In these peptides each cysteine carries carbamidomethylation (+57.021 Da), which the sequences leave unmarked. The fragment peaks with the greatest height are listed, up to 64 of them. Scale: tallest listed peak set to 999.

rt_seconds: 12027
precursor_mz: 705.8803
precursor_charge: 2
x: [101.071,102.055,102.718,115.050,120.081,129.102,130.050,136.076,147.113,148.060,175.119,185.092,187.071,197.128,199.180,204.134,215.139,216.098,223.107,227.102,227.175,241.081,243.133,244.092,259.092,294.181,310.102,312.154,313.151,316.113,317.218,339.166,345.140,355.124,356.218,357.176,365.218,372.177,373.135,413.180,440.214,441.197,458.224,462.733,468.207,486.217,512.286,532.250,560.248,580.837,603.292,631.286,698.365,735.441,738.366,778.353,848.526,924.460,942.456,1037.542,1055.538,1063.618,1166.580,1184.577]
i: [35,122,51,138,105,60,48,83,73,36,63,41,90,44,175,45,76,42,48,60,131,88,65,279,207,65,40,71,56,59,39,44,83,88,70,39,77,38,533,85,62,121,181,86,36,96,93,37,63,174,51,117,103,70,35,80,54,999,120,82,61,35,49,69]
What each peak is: y1 +K at 147.11, y2 +F at 294.18, y6 at 738.37, y8 +GF at 942.46, y9 +L at 1055.54, y10 +E at 1184.58, b2 +LL at 227.18, b3 +E at 356.22, y1-H2O at 129.10, y10-H2O at 1166.58, a2 at 199.18, imm E at 102.06, imm F at 120.08
Sequences that fit:
  LLELGFVDTEFK (85%)
Mods: none | Chemical formula: C67H103N13O20 | Monoisotopic mass: 1409.7442 Da | Precursor error: +1.3 ppm | Share of listed intensity explained: 18% | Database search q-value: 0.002 | Termini: one end was not made by the enzyme

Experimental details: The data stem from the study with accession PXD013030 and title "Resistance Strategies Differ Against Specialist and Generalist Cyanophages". Conditions of this sample: organism: Synechococcus; treatment: cyanophage infection. Digest: trypsin. Acquisition details: instrument Q Exactive, fragmentation HCD.